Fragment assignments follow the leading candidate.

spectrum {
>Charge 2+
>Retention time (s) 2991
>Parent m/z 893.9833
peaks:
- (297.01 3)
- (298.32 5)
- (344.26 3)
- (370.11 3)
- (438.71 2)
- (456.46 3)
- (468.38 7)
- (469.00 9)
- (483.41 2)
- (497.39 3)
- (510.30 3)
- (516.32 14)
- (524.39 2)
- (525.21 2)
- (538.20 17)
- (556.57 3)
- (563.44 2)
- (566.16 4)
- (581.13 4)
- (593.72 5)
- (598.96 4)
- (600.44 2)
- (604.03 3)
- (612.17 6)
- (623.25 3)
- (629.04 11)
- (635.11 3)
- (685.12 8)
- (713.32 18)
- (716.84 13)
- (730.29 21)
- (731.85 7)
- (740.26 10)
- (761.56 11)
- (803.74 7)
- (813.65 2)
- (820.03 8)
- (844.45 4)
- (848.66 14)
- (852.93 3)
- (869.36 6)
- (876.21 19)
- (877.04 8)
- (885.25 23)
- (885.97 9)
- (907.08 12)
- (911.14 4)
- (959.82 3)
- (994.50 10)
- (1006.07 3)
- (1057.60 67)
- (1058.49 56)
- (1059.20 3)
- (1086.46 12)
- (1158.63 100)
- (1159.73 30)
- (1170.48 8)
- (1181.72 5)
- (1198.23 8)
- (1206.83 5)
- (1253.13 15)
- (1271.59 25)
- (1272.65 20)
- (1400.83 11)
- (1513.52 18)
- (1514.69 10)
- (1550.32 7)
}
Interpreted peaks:
1057.60 y9
1158.63 y10 +T
1271.59 y11 +L
1400.83 y12 +E
516.32 b4
629.04 b5 +L
730.29 b6 +T
713.32 b6-NH3
1170.48 a10
885.25 precursor-H2O++
1058.49 y9 13C
1159.73 y10 13C
1272.65 y11 13C
Possible peptides:
#1 C[+57.0215]LLELTPEEIIETVK (prob. 0.99)
Modifications: carbamidomethylation on C1
Bond coverage: 4 of 14
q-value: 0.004
From protein: NADH-quinone oxidoreductase subunit NuoF (FXB42_01830, A0A5D0WX77)
Location: 132-146
Precursor neutral mass: 1785.952 Da
Order taken from the database: C1-L3, P7-K15

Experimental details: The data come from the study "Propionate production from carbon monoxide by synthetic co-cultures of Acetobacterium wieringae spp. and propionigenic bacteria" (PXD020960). The study's record names Acetobacterium wieringae and Anaerotignum neopropionicum DSM 3847. Recorded for this sample: strain: Acetobacterium wieringae strain JM + Anaerotignum neopropionicum DSM 3847; material: cell pellet; treatment: carbon monoxide with 20 mM acetate; medium: basal medium with 1 mM formate, 0.1 g/L yeast extract, 20 mM acetate, CO/N2/CO2 (50:30:20) headspace; time: day 4; extract: SDS lysate, in-gel trypsin digest; fraction: gel slice 2. The protease used was trypsin. Instrument: LTQ Orbitrap, CID. Fragments were measured at unit resolution, so match them within 0.5 m/z.